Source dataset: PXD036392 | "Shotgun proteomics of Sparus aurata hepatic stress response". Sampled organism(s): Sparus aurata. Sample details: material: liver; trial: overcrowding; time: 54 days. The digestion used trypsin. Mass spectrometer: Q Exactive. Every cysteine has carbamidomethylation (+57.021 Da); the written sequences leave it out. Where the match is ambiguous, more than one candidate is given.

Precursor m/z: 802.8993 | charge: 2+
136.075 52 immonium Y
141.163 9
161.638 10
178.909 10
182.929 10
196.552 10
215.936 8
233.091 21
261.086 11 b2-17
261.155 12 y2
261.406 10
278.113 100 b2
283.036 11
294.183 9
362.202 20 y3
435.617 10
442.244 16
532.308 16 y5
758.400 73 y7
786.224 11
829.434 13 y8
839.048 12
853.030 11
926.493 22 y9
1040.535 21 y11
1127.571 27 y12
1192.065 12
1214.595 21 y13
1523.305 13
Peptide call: YNISSGGPAPEGITNK
Chance of being right: 99%
Runners-up: none
Molecular formula: C69H109N19O25 | Precursor mass error: -0.1 ppm | Cleavages seen: 10 of 15 | Protein match: Phosphoglucomutase 1 (efcab7, A0A671W646) | Residues: 213-228 | Taxon: Sparus aurata | Observed mass: 1603.784 Da | Order not shown by the fragments: Y1-N2, P10-E11, G12-I13, N15-K16